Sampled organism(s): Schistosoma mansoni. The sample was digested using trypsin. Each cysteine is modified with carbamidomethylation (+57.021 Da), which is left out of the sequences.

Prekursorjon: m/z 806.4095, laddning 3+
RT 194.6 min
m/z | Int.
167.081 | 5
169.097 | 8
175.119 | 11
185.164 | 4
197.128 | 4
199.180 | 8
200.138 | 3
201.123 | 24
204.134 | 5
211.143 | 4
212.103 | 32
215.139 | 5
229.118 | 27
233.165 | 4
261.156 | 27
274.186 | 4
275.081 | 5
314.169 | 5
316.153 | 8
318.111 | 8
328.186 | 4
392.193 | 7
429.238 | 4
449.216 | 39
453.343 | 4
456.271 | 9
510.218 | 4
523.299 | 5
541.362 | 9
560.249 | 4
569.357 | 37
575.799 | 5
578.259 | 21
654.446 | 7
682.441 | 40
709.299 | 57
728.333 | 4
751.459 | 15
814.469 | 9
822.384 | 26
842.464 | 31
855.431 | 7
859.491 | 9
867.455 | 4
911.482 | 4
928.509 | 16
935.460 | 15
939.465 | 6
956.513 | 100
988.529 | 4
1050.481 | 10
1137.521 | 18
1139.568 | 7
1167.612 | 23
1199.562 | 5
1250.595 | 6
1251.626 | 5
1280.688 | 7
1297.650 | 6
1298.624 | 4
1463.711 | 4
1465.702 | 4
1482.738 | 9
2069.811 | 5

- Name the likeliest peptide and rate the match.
  * RWLLLCNPNLSDLIMEGMGGK, 0.99

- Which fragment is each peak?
  956.513 b7+, 709.299 y7+, 682.441 b5+, 449.216 y5+, 569.357 b4+, 212.103 internal-NP, 842.464 b6+, 261.156 y3+, 229.118 internal-DL, 822.384 y8+, 201.123 internal-LS, 1167.612 b9+, 578.259 y6+, 1137.521 y11+, 935.460 y9+, 1050.481 y10+, 1482.738 b12+, 814.469 a6+, 541.362 a4+, 456.271 b3+, 318.111 internal-MEG, 654.446 a5+, 1280.688 b10+, 392.193 y4+, 1250.595 y12+, 575.799 b9-NH3++, 275.081 internal-CN, 204.134 y2+, 1465.702 b12-NH3+, 560.249 y6-H2O+, 911.482 b15-H2O++

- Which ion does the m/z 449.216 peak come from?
  For m/z 449.216, the assignment is y5+: the last 5 residues (GMGGK), charge 1+.

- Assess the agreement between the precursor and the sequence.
  Theory gives m/z 806.4095; the error is then +0.1 ppm.

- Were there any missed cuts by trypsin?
  1, C-terminal to R1.